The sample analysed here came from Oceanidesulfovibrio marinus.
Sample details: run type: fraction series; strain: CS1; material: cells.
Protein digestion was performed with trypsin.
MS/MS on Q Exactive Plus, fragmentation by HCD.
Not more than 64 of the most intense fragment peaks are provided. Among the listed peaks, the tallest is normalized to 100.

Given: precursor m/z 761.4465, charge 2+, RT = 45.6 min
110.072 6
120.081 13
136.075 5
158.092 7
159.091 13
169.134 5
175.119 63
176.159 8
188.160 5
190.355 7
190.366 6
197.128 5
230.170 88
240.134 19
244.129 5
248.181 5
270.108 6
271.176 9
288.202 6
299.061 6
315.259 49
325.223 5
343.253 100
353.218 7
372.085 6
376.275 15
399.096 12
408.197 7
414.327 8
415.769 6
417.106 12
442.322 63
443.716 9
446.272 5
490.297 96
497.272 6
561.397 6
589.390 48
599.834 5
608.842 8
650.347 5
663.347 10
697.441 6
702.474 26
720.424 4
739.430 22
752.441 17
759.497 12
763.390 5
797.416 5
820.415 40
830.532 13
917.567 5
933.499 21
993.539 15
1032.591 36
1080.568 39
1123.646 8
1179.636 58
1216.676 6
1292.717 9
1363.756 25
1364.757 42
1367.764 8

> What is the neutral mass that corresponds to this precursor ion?
Taking the proton mass 1.00728 off the m/z and then multiplying by 2 gives 1520.878 Da.

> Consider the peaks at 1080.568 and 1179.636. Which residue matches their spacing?
Observed 99.068, residue mass 99.068, matched to valine (V).

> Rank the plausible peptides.
(+229.16)-IVFIGASDTTIR (near certain, 99%)

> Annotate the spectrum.
120.081 -> imm. F | 158.092 -> y1-NH3 | 175.119 -> y1 | 230.170 -> whole tag | 271.176 -> y2-NH3 | 288.202 -> y2 | 315.259 -> a1 | 343.253 -> b1 | 414.327 -> a2 | 442.322 -> b2 | 490.297 -> y4 | 561.397 -> a3 | 589.390 -> b3 | 702.474 -> b4 | 752.441 -> parent-H2O++ | 759.497 -> b5 | 763.390 -> y7 | 820.415 -> y8 | 830.532 -> b6 | 917.567 -> b7 | 933.499 -> y9 | 1032.591 -> b8 | 1080.568 -> y10 | 1179.636 -> y11 | 1216.676 -> b10-H2O

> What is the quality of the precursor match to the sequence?
The theoretical value, m/z 761.4455, yields a relative error of +1.3 ppm.